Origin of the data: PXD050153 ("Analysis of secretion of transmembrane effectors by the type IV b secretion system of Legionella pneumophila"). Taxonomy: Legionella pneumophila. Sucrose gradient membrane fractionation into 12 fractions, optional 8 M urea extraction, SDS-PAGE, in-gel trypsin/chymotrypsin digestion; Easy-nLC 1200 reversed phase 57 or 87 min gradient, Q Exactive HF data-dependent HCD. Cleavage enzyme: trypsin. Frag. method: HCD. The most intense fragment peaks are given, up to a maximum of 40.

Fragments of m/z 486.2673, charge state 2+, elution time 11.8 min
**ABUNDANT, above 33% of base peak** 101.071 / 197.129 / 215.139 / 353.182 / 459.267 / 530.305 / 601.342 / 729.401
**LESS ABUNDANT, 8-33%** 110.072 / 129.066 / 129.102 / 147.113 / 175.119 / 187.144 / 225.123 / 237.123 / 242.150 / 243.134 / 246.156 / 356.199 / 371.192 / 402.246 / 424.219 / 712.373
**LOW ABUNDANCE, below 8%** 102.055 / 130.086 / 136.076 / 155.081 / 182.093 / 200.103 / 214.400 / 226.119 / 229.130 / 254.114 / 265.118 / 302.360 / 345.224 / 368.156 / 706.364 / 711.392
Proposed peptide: EIQAAGGVAR - almost certain
Modified residues: none | Calculated monoisotopic mass: 970.5196 Da | Share of listed intensity explained: 79% | Bond coverage: 8 of 9 | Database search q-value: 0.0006
Marked peaks:
* 101.071 = Imm-Q
* 102.055 = a(1)
* 129.066 = int(AG)
* 175.119 = y(1)
* 200.103 = int(QA)
* 215.139 = a(2)
* 225.123 = b(2)-H2O
* 229.130 = y(2)-NH3
* 242.150 = int(IQ)
* 243.134 = b(2)
* 246.156 = y(2)
* 345.224 = y(3)
* 353.182 = b(3)-H2O
* 371.192 = b(3)
* 402.246 = y(4)
* 424.219 = b(4)-H2O
* 459.267 = y(5)
* 530.305 = y(6)
* 601.342 = y(7)
* 712.373 = y(8)-NH3
* 729.401 = y(8)